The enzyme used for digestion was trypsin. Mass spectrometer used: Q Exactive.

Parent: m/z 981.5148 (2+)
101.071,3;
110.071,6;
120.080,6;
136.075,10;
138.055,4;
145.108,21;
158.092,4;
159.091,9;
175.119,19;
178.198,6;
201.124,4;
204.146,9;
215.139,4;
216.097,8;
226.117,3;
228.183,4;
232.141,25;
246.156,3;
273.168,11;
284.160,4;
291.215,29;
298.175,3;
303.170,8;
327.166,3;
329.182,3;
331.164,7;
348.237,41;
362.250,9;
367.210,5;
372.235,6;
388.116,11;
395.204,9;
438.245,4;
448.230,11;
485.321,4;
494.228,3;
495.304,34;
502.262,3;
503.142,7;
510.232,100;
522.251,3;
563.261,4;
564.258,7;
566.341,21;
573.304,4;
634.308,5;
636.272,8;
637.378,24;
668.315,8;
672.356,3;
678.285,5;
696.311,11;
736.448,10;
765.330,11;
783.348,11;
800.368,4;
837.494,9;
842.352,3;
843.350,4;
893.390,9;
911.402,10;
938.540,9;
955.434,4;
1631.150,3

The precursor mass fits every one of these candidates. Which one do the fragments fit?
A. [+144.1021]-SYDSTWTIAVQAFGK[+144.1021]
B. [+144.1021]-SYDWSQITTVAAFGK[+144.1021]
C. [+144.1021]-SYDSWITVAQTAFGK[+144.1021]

[+144.1021]-SYDWSQITTVAAFGK[+144.1021] (B).

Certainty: firm, 99%
Identified fragments:
- 510.23: b3
- 348.24: y2
- 495.30: y3
- 291.22: y1
- 232.14: b1
- 637.38: y5
- 566.34: y4
- 145.11: whole tag
- 765.33: b5-18
- 783.35: b5
- 696.31: b4
- 136.08: immonium Y
- 911.40: b6
- 736.45: y6
- 893.39: b6-18
- 395.20: b2
- 837.49: y7
- 938.54: y8
- 159.09: immonium W
- 204.15: a1
- 668.32: a4
- 216.10: SQ internal
- 120.08: immonium F
- 367.21: a2
- 215.14: IT internal
- 201.12: TV internal
- 101.07: immonium Q
- 329.18: SQI internal